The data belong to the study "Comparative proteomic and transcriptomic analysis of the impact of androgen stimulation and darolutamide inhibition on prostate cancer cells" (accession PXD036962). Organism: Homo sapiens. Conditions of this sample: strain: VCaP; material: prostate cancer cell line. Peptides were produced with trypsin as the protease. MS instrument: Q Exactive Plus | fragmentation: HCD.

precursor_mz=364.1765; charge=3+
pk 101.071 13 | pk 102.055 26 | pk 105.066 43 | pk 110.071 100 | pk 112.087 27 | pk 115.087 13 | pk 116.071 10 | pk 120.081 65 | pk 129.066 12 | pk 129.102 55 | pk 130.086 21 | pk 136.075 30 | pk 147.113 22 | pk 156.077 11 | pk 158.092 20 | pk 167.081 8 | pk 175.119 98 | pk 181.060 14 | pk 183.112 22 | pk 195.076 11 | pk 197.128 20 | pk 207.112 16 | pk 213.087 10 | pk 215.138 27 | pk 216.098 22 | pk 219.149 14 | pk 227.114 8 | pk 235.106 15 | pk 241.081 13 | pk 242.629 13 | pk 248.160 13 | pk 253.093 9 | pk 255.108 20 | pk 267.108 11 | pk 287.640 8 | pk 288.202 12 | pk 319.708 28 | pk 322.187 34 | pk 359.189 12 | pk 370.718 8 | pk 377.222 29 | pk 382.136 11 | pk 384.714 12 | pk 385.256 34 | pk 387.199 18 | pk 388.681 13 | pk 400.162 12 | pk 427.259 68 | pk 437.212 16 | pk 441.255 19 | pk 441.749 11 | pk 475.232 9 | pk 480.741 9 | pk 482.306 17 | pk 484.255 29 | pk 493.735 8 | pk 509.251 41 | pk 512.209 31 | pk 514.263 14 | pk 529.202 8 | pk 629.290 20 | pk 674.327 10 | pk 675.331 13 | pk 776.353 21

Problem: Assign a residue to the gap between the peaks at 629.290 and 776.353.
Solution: Taking the difference yields 147.063, in agreement with phenylalanine (F), residue mass 147.068.

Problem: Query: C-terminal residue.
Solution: K, that is, lysine.

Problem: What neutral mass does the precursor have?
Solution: 1089.508 Da, found by subtracting 1.00728 from the m/z and multiplying the difference by 3.

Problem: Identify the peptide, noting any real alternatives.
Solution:
#1 SQVFDHETK: very strong, 99%

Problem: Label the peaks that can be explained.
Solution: 147.113 y1, 248.160 y2, 514.263 y4, 629.290 y5, 776.353 y6, 388.681 y6^2, 216.098 b2, 129.102 y1-H2O, 130.086 y1-NH3, 116.071 y2-NH3^2, 359.189 y3-H2O, 493.735 y8-NH3^2, 382.136 int DHE, 400.162 int FDH, 529.202 int FDHE, 101.071 imm. Q, 102.055 imm. E, 110.071 imm. H, 120.081 imm. F

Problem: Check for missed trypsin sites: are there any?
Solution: No, none.

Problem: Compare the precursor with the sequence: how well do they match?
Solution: Error in ppm: -1.3 (calculated m/z 364.1770).